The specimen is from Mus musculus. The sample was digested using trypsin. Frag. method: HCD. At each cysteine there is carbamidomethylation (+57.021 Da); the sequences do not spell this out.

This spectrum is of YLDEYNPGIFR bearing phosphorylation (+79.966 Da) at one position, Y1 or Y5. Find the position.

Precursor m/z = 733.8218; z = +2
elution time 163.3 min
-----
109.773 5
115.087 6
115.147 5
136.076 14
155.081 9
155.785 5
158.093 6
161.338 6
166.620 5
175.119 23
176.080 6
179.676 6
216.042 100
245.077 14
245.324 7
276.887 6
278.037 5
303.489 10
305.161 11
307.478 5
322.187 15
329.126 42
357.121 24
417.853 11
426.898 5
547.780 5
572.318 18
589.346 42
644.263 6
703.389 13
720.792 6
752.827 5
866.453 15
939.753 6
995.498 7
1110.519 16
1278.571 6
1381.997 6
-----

The residue carrying it is Y1: Y[Phospho]LDEYNPGIFR. Take b2+ at 357.121, y7+ at 866.453 and y9+ at 1110.519: this evidence fits Y1 and not Y5.

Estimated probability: 0.99
Explained peaks:
216.042	a1+
329.126	a2+
589.346	y5+
357.121	b2+
175.119	y1+
572.318	y5-NH3+
1110.519	y9+
866.453	y7+
322.187	y2+
136.076	immonium Y
245.077	DE internal
703.389	y6+
305.161	y2-NH3+
155.081	PG internal
995.498	y8+
158.093	y1-NH3+